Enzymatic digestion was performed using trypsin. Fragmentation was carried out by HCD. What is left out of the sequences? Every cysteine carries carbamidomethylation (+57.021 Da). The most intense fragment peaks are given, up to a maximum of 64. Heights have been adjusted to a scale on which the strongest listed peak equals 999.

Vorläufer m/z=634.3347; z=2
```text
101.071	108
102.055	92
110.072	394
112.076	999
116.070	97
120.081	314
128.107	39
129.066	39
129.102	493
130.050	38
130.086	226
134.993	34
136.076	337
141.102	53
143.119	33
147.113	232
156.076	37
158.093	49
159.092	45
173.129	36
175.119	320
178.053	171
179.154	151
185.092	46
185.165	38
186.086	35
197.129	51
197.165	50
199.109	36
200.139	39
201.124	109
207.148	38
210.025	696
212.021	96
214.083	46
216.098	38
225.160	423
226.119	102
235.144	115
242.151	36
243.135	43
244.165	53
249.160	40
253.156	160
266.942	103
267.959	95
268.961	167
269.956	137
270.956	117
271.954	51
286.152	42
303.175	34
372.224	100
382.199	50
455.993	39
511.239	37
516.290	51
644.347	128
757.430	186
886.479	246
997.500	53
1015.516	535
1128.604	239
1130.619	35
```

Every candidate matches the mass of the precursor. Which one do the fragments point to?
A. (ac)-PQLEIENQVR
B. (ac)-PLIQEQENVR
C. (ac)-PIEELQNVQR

C: (ac)-PIEELQNVQR. Ion matches (b and y): 3 for A, 4 for B and 11 for C.

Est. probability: 99%
Fragment ions: 101.071 [imm Q], 102.055 [imm E], 112.076 [a1], 158.093 [y1-NH3], 175.119 [y1], 225.160 [a2], 235.144 [b2-H2O], 242.151 [internal-LQ], 243.135 [internal-IE], 253.156 [b2], 286.152 [y2-NH3], 303.175 [y2], 382.199 [b3], 511.239 [b4], 516.290 [y4], 644.347 [y5], 757.430 [y6], 886.479 [y7], 997.500 [y8-H2O], 1015.516 [y8], 1128.604 [y9]